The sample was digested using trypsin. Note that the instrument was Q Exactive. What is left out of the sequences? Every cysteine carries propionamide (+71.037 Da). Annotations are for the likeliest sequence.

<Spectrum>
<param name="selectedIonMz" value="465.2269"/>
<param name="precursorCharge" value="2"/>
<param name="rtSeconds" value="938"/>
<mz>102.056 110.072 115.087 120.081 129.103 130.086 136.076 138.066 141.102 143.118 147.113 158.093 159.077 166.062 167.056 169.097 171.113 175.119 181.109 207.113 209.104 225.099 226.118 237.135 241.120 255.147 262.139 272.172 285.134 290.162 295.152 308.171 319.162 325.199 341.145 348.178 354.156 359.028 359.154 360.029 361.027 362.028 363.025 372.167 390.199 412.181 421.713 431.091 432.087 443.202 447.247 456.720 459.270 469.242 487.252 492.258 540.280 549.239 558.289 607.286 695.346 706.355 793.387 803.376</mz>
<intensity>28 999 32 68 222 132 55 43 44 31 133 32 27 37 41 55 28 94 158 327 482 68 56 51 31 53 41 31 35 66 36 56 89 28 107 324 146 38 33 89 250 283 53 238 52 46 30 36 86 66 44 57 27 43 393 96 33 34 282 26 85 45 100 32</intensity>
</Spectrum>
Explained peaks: 110.072: immonium H, 120.081: immonium F, 129.103: y1-H2O, 130.086: y1-NH3, 141.102: AP-CO internal, 147.113: y1, 169.097: AP internal, 181.109: HA-CO internal, 207.113: a2, 209.104: HA internal, 226.118: PAG internal, 262.139: y2, 285.134: FH internal, 319.162: y3, 341.145: PAGD internal, 348.178: y7²⁺, 354.156: b3-H2O, 372.167: b3, 390.199: y4, 421.713: y8²⁺, 443.202: b4, 456.720: prec-NH3²⁺, 469.242: y5-H2O, 487.252: y5, 540.280: y6-H2O, 558.289: y6, 695.346: y7
Ranked matches:
1. SFHAPAGDK (99%)
Mods: none; Chemical formula: C41H60N12O13; Calculated monoisotopic mass: 928.4403 Da; Bonds covered: 8 of 8; Measured neutral mass: 928.439 Da; Order taken from the database: none